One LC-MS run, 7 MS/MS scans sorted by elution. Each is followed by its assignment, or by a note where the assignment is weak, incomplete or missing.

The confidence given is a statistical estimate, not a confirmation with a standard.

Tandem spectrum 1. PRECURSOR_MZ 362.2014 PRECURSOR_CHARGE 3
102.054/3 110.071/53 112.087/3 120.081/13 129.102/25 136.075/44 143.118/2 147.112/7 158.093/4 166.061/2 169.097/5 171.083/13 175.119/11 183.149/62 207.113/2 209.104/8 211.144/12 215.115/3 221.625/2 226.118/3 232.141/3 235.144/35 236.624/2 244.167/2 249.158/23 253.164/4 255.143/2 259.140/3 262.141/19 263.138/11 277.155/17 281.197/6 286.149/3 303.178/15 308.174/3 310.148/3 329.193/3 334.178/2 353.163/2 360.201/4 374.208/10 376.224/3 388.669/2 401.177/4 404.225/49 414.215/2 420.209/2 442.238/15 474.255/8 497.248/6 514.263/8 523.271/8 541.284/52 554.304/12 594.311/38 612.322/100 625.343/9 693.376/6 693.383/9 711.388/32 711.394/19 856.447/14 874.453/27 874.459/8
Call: PIYVAHTAGR - high
Fragment annotation:
102.054/3 [unassigned] 110.071/53 [imm H] 112.087/3 [imm R-NH3] 120.081/13 [unassigned] 129.102/25 [unassigned] 136.075/44 [imm Y] 143.118/2 [unassigned] 147.112/7 [unassigned] 158.093/4 [y1-NH3] 166.061/2 [unassigned] 169.097/5 [unassigned] 171.083/13 [unassigned] 175.119/11 [y1] 183.149/62 [a2] 207.113/2 [unassigned] 209.104/8 [internal AH] 211.144/12 [b2] 215.115/3 [y2-NH3] 221.625/2 [unassigned] 226.118/3 [unassigned] 232.141/3 [y2] 235.144/35 [internal YV-CO] 236.624/2 [unassigned] 244.167/2 [unassigned] 249.158/23 [internal IY-CO] 253.164/4 [unassigned] 255.143/2 [unassigned] 259.140/3 [unassigned] 262.141/19 [y5-H2O(2+)] 263.138/11 [internal YV] 277.155/17 [internal IY] 281.197/6 [unassigned] 286.149/3 [y3-NH3] 303.178/15 [y3] 308.174/3 [internal VAH] 310.148/3 [unassigned] 329.193/3 [unassigned] 334.178/2 [internal YVA] 353.163/2 [unassigned] 360.201/4 [unassigned] 374.208/10 [b3] 376.224/3 [internal IYV] 388.669/2 [unassigned] 401.177/4 [unassigned] 404.225/49 [y4] 414.215/2 [unassigned] 420.209/2 [unassigned] 442.238/15 [unassigned] 474.255/8 [unassigned] 497.248/6 [unassigned] 514.263/8 [unassigned] 523.271/8 [y5-H2O] 541.284/52 [y5] 554.304/12 [unassigned] 594.311/38 [y6-H2O] 612.322/100 [y6] 625.343/9 [unassigned] 693.376/6 [y7-H2O] 693.383/9 [unassigned] 711.388/32 [y7] 711.394/19 [unassigned] 856.447/14 [y8-H2O] 874.453/27 [y8] 874.459/8 [unassigned]

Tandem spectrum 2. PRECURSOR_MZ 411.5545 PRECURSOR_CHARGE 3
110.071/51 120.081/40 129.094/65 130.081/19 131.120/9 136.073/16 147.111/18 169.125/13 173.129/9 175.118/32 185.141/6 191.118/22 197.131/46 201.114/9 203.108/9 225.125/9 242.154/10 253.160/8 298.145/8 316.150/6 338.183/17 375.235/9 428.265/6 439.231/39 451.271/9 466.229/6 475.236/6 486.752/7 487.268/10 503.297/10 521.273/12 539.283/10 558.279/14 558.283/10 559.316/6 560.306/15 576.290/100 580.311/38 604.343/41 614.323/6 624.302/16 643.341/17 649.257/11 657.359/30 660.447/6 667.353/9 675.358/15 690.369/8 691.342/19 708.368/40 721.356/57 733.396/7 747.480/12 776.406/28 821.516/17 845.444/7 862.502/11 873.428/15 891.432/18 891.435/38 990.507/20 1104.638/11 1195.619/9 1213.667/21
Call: QIVDTVHTYR as its M+1 isotope - high
Fragment annotation:
110.071/51 [imm H] 120.081/40 [unassigned] 129.094/65 [unassigned] 130.081/19 [unassigned] 131.120/9 [unassigned] 136.073/16 [imm Y] 147.111/18 [unassigned] 169.125/13 [unassigned] 173.129/9 [unassigned] 175.118/32 [y1] 185.141/6 [unassigned] 191.118/22 [unassigned] 197.131/46 [unassigned] 201.114/9 [unassigned] 203.108/9 [unassigned] 225.125/9 [b2-NH3] 242.154/10 [unassigned] 253.160/8 [unassigned] 298.145/8 [unassigned] 316.150/6 [internal VDT] 338.183/17 [y2] 375.235/9 [unassigned] 428.265/6 [unassigned] 439.231/39 [y3] 451.271/9 [unassigned] 466.229/6 [unassigned] 475.236/6 [unassigned] 486.752/7 [y8-H2O(2+)] 487.268/10 [unassigned] 503.297/10 [unassigned] 521.273/12 [unassigned] 539.283/10 [b5-H2O] 558.279/14 [y4-H2O] 558.283/10 [unassigned] 559.316/6 [unassigned] 560.306/15 [unassigned] 576.290/100 [y4] 580.311/38 [unassigned] 604.343/41 [unassigned] 614.323/6 [unassigned] 624.302/16 [unassigned] 643.341/17 [unassigned] 649.257/11 [unassigned] 657.359/30 [unassigned] 660.447/6 [unassigned] 667.353/9 [unassigned] 675.358/15 [y5] 690.369/8 [unassigned] 691.342/19 [unassigned] 708.368/40 [unassigned] 721.356/57 [unassigned] 733.396/7 [unassigned] 747.480/12 [unassigned] 776.406/28 [y6] 821.516/17 [unassigned] 845.444/7 [unassigned] 862.502/11 [unassigned] 873.428/15 [y7-H2O] 891.432/18 [y7] 891.435/38 [unassigned] 990.507/20 [y8] 1104.638/11 [unassigned] 1195.619/9 [unassigned] 1213.667/21 [unassigned]

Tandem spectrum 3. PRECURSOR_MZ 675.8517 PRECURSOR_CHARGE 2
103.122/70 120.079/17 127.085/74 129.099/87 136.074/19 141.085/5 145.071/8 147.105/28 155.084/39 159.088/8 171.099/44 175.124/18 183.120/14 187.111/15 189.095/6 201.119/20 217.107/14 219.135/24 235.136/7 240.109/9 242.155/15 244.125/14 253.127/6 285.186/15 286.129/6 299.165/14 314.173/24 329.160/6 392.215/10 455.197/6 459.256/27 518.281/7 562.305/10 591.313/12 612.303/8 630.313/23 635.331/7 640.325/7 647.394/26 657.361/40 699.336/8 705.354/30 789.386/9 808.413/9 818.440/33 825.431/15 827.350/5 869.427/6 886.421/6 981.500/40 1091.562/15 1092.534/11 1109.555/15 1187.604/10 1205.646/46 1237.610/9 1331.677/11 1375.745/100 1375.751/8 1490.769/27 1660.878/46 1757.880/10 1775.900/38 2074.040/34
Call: LGAQYLNAQTGSK - fairly high
Fragment annotation:
103.122/70 [unassigned] 120.079/17 [unassigned] 127.085/74 [unassigned] 129.099/87 [unassigned] 136.074/19 [imm Y] 141.085/5 [unassigned] 145.071/8 [unassigned] 147.105/28 [unassigned] 155.084/39 [unassigned] 159.088/8 [unassigned] 171.099/44 [unassigned] 175.124/18 [unassigned] 183.120/14 [unassigned] 187.111/15 [unassigned] 189.095/6 [unassigned] 201.119/20 [unassigned] 217.107/14 [unassigned] 219.135/24 [unassigned] 235.136/7 [unassigned] 240.109/9 [unassigned] 242.155/15 [unassigned] 244.125/14 [unassigned] 253.127/6 [unassigned] 285.186/15 [unassigned] 286.129/6 [unassigned] 299.165/14 [unassigned] 314.173/24 [unassigned] 329.160/6 [unassigned] 392.215/10 [y4] 455.197/6 [unassigned] 459.256/27 [unassigned] 518.281/7 [unassigned] 562.305/10 [unassigned] 591.313/12 [y6] 612.303/8 [unassigned] 630.313/23 [unassigned] 635.331/7 [unassigned] 640.325/7 [unassigned] 647.394/26 [unassigned] 657.361/40 [unassigned] 699.336/8 [unassigned] 705.354/30 [y7] 789.386/9 [unassigned] 808.413/9 [unassigned] 818.440/33 [y8] 825.431/15 [unassigned] 827.350/5 [unassigned] 869.427/6 [unassigned] 886.421/6 [unassigned] 981.500/40 [y9] 1091.562/15 [y10-H2O] 1092.534/11 [y10-NH3] 1109.555/15 [y10] 1187.604/10 [unassigned] 1205.646/46 [unassigned] 1237.610/9 [y12] 1331.677/11 [unassigned] 1375.745/100 [unassigned] 1375.751/8 [unassigned] 1490.769/27 [unassigned] 1660.878/46 [unassigned] 1757.880/10 [unassigned] 1775.900/38 [unassigned] 2074.040/34 [unassigned]

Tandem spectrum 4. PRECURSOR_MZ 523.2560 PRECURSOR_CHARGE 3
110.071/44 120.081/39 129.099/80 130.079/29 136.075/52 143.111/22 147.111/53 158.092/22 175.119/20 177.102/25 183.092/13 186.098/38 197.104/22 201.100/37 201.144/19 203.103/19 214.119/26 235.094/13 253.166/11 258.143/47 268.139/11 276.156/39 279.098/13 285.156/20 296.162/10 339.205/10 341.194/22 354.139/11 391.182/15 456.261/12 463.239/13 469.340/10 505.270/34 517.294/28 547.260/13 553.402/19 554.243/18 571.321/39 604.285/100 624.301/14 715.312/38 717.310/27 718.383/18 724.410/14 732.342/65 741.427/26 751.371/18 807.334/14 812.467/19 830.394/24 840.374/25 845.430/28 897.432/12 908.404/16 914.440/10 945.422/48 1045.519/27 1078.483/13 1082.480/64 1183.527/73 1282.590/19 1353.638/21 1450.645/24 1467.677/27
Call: VNAVTHDLYYDEK as its M+1 isotope - high
Fragment annotation:
110.071/44 [imm H] 120.081/39 [unassigned] 129.099/80 [unassigned] 130.079/29 [unassigned] 136.075/52 [imm Y] 143.111/22 [unassigned] 147.111/53 [y1] 158.092/22 [unassigned] 175.119/20 [unassigned] 177.102/25 [unassigned] 183.092/13 [unassigned] 186.098/38 [unassigned] 197.104/22 [unassigned] 201.100/37 [unassigned] 201.144/19 [unassigned] 203.103/19 [unassigned] 214.119/26 [b2] 235.094/13 [unassigned] 253.166/11 [unassigned] 258.143/47 [y2-H2O] 268.139/11 [unassigned] 276.156/39 [y2] 279.098/13 [unassigned] 285.156/20 [b3] 296.162/10 [unassigned] 339.205/10 [unassigned] 341.194/22 [unassigned] 354.139/11 [internal THD] 391.182/15 [y3] 456.261/12 [unassigned] 463.239/13 [unassigned] 469.340/10 [unassigned] 505.270/34 [unassigned] 517.294/28 [unassigned] 547.260/13 [unassigned] 553.402/19 [unassigned] 554.243/18 [y4] 571.321/39 [unassigned] 604.285/100 [unassigned] 624.301/14 [unassigned] 715.312/38 [unassigned] 717.310/27 [y5] 718.383/18 [unassigned] 724.410/14 [unassigned] 732.342/65 [unassigned] 741.427/26 [unassigned] 751.371/18 [unassigned] 807.334/14 [unassigned] 812.467/19 [unassigned] 830.394/24 [y6] 840.374/25 [unassigned] 845.430/28 [unassigned] 897.432/12 [unassigned] 908.404/16 [unassigned] 914.440/10 [unassigned] 945.422/48 [y7] 1045.519/27 [unassigned] 1078.483/13 [unassigned] 1082.480/64 [y8] 1183.527/73 [y9] 1282.590/19 [y10] 1353.638/21 [y11] 1450.645/24 [y12-NH3] 1467.677/27 [y12]

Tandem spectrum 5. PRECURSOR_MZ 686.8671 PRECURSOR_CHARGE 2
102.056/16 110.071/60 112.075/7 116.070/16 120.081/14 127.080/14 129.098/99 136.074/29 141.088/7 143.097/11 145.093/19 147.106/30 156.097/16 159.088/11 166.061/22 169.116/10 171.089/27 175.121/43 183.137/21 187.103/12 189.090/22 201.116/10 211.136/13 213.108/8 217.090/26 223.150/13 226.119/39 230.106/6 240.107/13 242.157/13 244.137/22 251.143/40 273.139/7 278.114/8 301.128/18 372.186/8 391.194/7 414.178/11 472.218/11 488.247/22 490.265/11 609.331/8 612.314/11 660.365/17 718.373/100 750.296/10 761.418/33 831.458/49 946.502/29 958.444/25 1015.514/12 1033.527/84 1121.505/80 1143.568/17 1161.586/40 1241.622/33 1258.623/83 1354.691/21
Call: LPQSNATAVVTDR as its M+1 isotope - high
Fragment annotation:
102.056/16 [unassigned] 110.071/60 [unassigned] 112.075/7 [unassigned] 116.070/16 [unassigned] 120.081/14 [unassigned] 127.080/14 [unassigned] 129.098/99 [unassigned] 136.074/29 [unassigned] 141.088/7 [unassigned] 143.097/11 [unassigned] 145.093/19 [unassigned] 147.106/30 [unassigned] 156.097/16 [unassigned] 159.088/11 [unassigned] 166.061/22 [unassigned] 169.116/10 [unassigned] 171.089/27 [unassigned] 175.121/43 [y1] 183.137/21 [unassigned] 187.103/12 [unassigned] 189.090/22 [unassigned] 201.116/10 [unassigned] 211.136/13 [unassigned] 213.108/8 [unassigned] 217.090/26 [unassigned] 223.150/13 [unassigned] 226.119/39 [unassigned] 230.106/6 [unassigned] 240.107/13 [unassigned] 242.157/13 [unassigned] 244.137/22 [unassigned] 251.143/40 [unassigned] 273.139/7 [unassigned] 278.114/8 [unassigned] 301.128/18 [unassigned] 372.186/8 [unassigned] 391.194/7 [y3] 414.178/11 [unassigned] 472.218/11 [unassigned] 488.247/22 [unassigned] 490.265/11 [y4] 609.331/8 [unassigned] 612.314/11 [unassigned] 660.365/17 [y6] 718.373/100 [unassigned] 750.296/10 [unassigned] 761.418/33 [y7] 831.458/49 [unassigned] 946.502/29 [y9] 958.444/25 [unassigned] 1015.514/12 [y10-H2O] 1033.527/84 [y10] 1121.505/80 [unassigned] 1143.568/17 [y11-H2O] 1161.586/40 [y11] 1241.622/33 [y12-NH3] 1258.623/83 [y12] 1354.691/21 [unassigned]

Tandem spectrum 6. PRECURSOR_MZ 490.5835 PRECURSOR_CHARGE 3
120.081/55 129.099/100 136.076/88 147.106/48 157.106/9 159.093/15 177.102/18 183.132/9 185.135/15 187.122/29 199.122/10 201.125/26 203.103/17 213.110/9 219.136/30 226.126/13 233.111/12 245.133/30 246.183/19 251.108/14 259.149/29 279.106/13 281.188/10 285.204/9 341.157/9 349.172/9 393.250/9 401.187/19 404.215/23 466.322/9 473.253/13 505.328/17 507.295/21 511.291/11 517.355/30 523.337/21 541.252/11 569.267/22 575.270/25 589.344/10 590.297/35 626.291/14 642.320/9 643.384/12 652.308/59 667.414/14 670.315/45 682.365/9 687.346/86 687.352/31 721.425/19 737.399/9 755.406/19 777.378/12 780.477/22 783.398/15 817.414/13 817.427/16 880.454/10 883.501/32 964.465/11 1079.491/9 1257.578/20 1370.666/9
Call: ERDPATLPWGAEK - fairly high
Fragment annotation:
120.081/55 [unassigned] 129.099/100 [unassigned] 136.076/88 [unassigned] 147.106/48 [unassigned] 157.106/9 [unassigned] 159.093/15 [imm W] 177.102/18 [unassigned] 183.132/9 [unassigned] 185.135/15 [unassigned] 187.122/29 [unassigned] 199.122/10 [unassigned] 201.125/26 [unassigned] 203.103/17 [unassigned] 213.110/9 [unassigned] 219.136/30 [unassigned] 226.126/13 [unassigned] 233.111/12 [unassigned] 245.133/30 [unassigned] 246.183/19 [unassigned] 251.108/14 [unassigned] 259.149/29 [unassigned] 279.106/13 [unassigned] 281.188/10 [unassigned] 285.204/9 [unassigned] 341.157/9 [unassigned] 349.172/9 [unassigned] 393.250/9 [unassigned] 401.187/19 [unassigned] 404.215/23 [y4] 466.322/9 [unassigned] 473.253/13 [unassigned] 505.328/17 [unassigned] 507.295/21 [unassigned] 511.291/11 [unassigned] 517.355/30 [unassigned] 523.337/21 [unassigned] 541.252/11 [unassigned] 569.267/22 [b5] 575.270/25 [unassigned] 589.344/10 [unassigned] 590.297/35 [y5] 626.291/14 [unassigned] 642.320/9 [a6] 643.384/12 [unassigned] 652.308/59 [b6-H2O] 667.414/14 [unassigned] 670.315/45 [b6] 682.365/9 [unassigned] 687.346/86 [y6] 687.352/31 [unassigned] 721.425/19 [unassigned] 737.399/9 [unassigned] 755.406/19 [a7] 777.378/12 [unassigned] 780.477/22 [unassigned] 783.398/15 [b7] 817.414/13 [unassigned] 817.427/16 [unassigned] 880.454/10 [b8] 883.501/32 [unassigned] 964.465/11 [unassigned] 1079.491/9 [unassigned] 1257.578/20 [unassigned] 1370.666/9 [unassigned]

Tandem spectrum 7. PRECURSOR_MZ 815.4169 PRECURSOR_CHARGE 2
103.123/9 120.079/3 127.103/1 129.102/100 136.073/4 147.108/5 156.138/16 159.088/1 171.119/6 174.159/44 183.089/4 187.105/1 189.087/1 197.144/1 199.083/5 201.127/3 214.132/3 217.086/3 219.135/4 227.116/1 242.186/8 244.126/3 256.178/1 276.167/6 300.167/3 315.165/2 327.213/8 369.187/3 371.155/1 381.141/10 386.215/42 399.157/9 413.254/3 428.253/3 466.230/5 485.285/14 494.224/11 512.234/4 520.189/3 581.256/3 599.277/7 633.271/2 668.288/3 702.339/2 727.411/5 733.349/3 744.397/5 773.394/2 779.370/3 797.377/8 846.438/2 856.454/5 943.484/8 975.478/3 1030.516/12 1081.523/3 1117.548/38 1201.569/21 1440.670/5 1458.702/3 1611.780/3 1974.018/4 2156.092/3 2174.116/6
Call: KADLPEEILNDDTR as its M+1 isotope - medium
Fragment annotation:
103.123/9 [unassigned] 120.079/3 [unassigned] 127.103/1 [unassigned] 129.102/100 [unassigned] 136.073/4 [unassigned] 147.108/5 [unassigned] 156.138/16 [unassigned] 159.088/1 [unassigned] 171.119/6 [unassigned] 174.159/44 [unassigned] 183.089/4 [unassigned] 187.105/1 [unassigned] 189.087/1 [unassigned] 197.144/1 [unassigned] 199.083/5 [unassigned] 201.127/3 [unassigned] 214.132/3 [unassigned] 217.086/3 [unassigned] 219.135/4 [unassigned] 227.116/1 [unassigned] 242.186/8 [unassigned] 244.126/3 [unassigned] 256.178/1 [unassigned] 276.167/6 [y2] 300.167/3 [unassigned] 315.165/2 [b3] 327.213/8 [unassigned] 369.187/3 [unassigned] 371.155/1 [unassigned] 381.141/10 [unassigned] 386.215/42 [unassigned] 399.157/9 [unassigned] 413.254/3 [unassigned] 428.253/3 [b4] 466.230/5 [unassigned] 485.285/14 [unassigned] 494.224/11 [unassigned] 512.234/4 [unassigned] 520.189/3 [unassigned] 581.256/3 [unassigned] 599.277/7 [unassigned] 633.271/2 [unassigned] 668.288/3 [unassigned] 702.339/2 [unassigned] 727.411/5 [unassigned] 733.349/3 [y6] 744.397/5 [unassigned] 773.394/2 [unassigned] 779.370/3 [unassigned] 797.377/8 [unassigned] 846.438/2 [y7] 856.454/5 [unassigned] 943.484/8 [unassigned] 975.478/3 [y8] 1030.516/12 [unassigned] 1081.523/3 [unassigned] 1117.548/38 [unassigned] 1201.569/21 [y10] 1440.670/5 [unassigned] 1458.702/3 [unassigned] 1611.780/3 [unassigned] 1974.018/4 [unassigned] 2156.092/3 [unassigned] 2174.116/6 [unassigned]

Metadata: Protein digestion was performed with trypsin.